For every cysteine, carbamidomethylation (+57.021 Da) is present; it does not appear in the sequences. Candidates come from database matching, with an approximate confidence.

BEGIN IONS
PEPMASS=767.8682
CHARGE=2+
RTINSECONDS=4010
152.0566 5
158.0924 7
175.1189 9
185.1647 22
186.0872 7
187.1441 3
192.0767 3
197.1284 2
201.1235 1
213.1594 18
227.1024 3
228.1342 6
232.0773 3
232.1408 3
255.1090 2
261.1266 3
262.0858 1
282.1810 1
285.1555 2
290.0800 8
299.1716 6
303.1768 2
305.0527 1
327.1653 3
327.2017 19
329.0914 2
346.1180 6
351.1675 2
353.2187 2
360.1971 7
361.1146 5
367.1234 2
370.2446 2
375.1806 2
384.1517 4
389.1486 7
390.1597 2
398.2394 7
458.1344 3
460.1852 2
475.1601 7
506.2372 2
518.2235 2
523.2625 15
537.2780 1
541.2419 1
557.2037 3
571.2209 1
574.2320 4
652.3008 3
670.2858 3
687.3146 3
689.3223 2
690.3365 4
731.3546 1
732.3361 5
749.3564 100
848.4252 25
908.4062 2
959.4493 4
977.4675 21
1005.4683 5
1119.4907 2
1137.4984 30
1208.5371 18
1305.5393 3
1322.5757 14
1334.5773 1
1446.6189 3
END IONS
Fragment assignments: 175.1189 (y1 +R), 232.1408 (y2 +G), 303.1768 (y3 +A), 360.1971 (y4 +G), 523.2625 (y5 +Y), 652.3008 (y6 +E), 749.3564 (y7 +P), 375.1806 (y7++), 848.4252 (y8 +V), 977.4675 (y9 +E), 1137.4984 (y10 +C), 1208.5371 (y11 +A), 1322.5757 (y12 +N), 213.1594 (b2 +VL), 327.2017 (b3 +N), 398.2394 (b4 +A), 687.3146 (b6 +CE), 158.0924 (y1-NH3), 506.2372 (y5-NH3), 732.3361 (y7-NH3), 959.4493 (y9-H2O), 1119.4907 (y10-H2O), 1305.5393 (y12-NH3), 541.2419 (b5-NH3), 670.2858 (b6-NH3), 185.1647 (a2), 370.2446 (a4), 186.0872 (int NA), 197.1284 (int VP), 227.1024 (int PE), 228.1342 (int LN), 262.0858 (int CE-CO), 290.0800 (int CE), 299.1716 (int LNA), 346.1180 (int NAC), 361.1146 (int ACE), 389.1486 (int CEV), 460.1852 (int ACEV), 475.1601 (int NACE), 518.2235 (int PEYGA)
Proposed peptide: VLNACEVPEYGAGR, very high, 99%
Modified residues: only the fixed ones
Elemental formula: C65H103N19O22S
Error: -1.8 ppm
Share of listed intensity explained: 85%
Backbone bonds with an ion: 12 of 13
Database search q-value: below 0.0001
Protein: Cell division protein FtsA (ftsA, Q5LU55)
Residues the ladder does not order: V1-L2

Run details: The study's record names Alteromonas macleodii and Ruegeria pomeroyi DSS-3. Experimental condition: strain: DSS-3; material: cells; medium: glucose + acetate. The digesting enzyme was trypsin. Acquired on Orbitrap Fusion.